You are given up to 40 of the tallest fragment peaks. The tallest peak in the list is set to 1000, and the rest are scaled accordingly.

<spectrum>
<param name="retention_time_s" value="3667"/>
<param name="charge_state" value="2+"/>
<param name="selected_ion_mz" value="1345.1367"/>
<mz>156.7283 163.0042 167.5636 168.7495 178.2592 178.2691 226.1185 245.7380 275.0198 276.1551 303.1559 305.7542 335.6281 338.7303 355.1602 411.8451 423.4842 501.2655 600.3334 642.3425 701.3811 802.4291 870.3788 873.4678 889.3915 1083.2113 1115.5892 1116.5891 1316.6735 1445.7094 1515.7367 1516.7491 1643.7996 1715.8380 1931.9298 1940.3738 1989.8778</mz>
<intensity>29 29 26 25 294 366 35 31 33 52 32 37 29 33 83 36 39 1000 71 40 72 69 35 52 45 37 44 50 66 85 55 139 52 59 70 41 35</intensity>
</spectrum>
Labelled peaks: [(226.1185, "internal-PQ"), (276.1551, "y2"), (355.1602, "internal-PQE"), (501.2655, "y4"), (600.3334, "y5"), (701.3811, "y6"), (802.4291, "y7"), (870.3788, "b9-18"), (873.4678, "y8"), (1115.5892, "y10"), (1116.5891, "y10 isotope"), (1515.7367, "y14"), (1643.7996, "y15")]
First choice: IGTETEGAESAQAEAEELATTVPQEK
Chance of being right: 90%
Formula: C111H181N29O48
Bonds covered: 9 of 25
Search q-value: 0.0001
Protein match: Amphiphysin (AMPH, A0A8I5R771)
Protein positions: 689-714
Neutral mass: 2688.259 Da
Stretches of unproven order: I1-A11, A13-E16, E17-L18, P23-Q24, E25-K26

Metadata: Baboons were injected in the striatum with small or large alpha-synuclein proteopathic seeds purified from Parkinson's disease brains to study prion-like spreading in primates. Proteomics of the putamen (local) and entorhinal cortex (distant) was performed to assess temporal and spatial responses to seed injection. Sample conditions: organism: Papio (baboon). Digestion enzyme: trypsin. Instrument = Orbitrap Fusion Lumos; fragmentation = HCD.